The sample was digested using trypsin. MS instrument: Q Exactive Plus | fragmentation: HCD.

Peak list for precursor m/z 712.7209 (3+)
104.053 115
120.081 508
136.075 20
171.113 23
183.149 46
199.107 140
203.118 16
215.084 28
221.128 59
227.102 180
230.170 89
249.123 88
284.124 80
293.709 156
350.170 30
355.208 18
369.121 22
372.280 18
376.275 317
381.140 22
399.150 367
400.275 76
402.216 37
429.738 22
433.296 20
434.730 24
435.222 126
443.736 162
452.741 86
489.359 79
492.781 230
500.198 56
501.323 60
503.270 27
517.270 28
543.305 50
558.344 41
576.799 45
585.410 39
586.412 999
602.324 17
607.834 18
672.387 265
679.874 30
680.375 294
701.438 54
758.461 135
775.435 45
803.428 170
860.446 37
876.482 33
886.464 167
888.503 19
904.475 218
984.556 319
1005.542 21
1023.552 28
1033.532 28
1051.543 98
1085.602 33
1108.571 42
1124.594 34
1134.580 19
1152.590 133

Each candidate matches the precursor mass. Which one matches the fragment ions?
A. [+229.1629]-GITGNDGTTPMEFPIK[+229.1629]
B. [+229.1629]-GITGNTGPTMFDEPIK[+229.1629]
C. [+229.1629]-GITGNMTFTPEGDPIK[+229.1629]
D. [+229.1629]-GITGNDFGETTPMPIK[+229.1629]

Candidate C. Matching b and y ions: 8 for A, 9 for B, 18 for C and 8 for D.

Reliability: very strong, 99%
Interpreted peaks: 376.275 = y1 | 489.359 = y2 | 586.412 = y3 | 293.709 = y3²⁺ | 701.438 = y4 | 758.461 = y5 | 984.556 = y7 | 492.781 = y7²⁺ | 1085.602 = y8 | 543.305 = y8²⁺ | 400.275 = b2 | 501.323 = b3 | 558.344 = b4 | 672.387 = b5 | 803.428 = b6 | 904.475 = b7 | 1051.543 = b8 | 1152.590 = b9 | 607.834 = y9-H2O²⁺ | 886.464 = b7-H2O | 1033.532 = b8-H2O | 1134.580 = b9-H2O | 372.280 = a2 | 775.435 = a6 | 876.482 = a7 | 1023.552 = a8 | 1124.594 = a9 | 171.113 = int TP-CO | 199.107 = int TP | 221.128 = int TF-CO | 227.102 = int PE | 249.123 = int TF | 284.124 = int PEG | 350.170 = int TFT | 399.150 = int PEGD | 104.053 = Imm-M | 120.081 = Imm-F | 230.170 = cleaved tag